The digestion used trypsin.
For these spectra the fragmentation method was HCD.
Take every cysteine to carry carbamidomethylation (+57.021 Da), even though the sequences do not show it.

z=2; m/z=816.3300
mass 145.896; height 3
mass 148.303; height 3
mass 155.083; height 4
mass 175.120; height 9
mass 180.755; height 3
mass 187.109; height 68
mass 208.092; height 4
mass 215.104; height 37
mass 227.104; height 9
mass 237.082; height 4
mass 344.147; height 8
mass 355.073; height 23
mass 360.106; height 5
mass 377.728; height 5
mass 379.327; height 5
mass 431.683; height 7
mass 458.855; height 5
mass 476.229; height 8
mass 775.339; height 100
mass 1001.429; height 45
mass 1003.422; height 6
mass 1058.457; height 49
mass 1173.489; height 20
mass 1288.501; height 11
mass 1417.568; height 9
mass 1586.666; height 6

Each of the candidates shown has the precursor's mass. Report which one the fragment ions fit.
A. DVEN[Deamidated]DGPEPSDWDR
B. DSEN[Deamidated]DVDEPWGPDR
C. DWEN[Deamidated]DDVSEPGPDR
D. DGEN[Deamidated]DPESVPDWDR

Best fit: A

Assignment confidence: 99%
Peak assignments:
internal GP: 155.08
y(1)+: 175.12
a(2)+: 187.11
b(2)+: 215.10
internal PE: 227.10
b(3)+: 344.15
internal EN[Deamidated]D: 360.11
y(3)+: 476.23
y(6)+: 775.34
y(8)+: 1001.43
y(9)+: 1058.46
y(10)+: 1173.49
y(11)+: 1288.50
y(12)+: 1417.57